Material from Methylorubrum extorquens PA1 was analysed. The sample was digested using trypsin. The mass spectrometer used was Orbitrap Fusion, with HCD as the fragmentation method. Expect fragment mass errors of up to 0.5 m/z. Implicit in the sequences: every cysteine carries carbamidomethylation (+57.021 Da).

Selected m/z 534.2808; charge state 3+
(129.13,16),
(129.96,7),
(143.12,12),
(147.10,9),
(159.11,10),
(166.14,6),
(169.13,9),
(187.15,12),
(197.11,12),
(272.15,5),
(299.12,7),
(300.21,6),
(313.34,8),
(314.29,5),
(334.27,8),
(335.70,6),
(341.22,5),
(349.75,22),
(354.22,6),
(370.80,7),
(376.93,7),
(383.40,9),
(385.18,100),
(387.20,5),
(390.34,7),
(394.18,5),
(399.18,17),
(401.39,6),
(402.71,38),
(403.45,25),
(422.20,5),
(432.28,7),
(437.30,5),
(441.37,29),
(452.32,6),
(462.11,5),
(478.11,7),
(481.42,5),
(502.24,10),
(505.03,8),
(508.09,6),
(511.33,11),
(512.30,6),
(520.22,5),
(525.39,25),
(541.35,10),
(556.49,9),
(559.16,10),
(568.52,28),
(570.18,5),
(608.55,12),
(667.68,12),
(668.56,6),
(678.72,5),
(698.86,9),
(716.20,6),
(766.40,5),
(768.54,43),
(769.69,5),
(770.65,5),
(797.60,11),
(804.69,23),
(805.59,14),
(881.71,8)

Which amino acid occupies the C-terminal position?
Lysine, i.e. K.

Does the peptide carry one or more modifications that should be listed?
Modifications to report: none.

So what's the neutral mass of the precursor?
The expression (m/z − 1.00728) × 3 evaluates to 1599.821 Da.

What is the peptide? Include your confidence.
{"GGKTHCGVPVFNTVK": "99%"}

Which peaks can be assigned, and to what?
147.10 = y(1); 349.75 = b(7)++; 399.18 = b(8)++; 402.71 = y(7)++; 481.42 = b(5); 608.55 = y(5); 678.72 = b(13)++; 797.60 = b(8); 804.69 = y(7); 805.59 = y(7) M+1

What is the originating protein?
Succinate--CoA ligase [ADP-forming] subunit alpha (mtkB, A0A1S1P988), residues 44 to 58.

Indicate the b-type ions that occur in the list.
b5, b7, b8 and b13.

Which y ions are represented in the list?
y1, y5 and y7.

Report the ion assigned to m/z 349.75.
What appears at m/z 349.75 is b(7)++, namely the first 7 residues (GGKTHCG), charge 2+.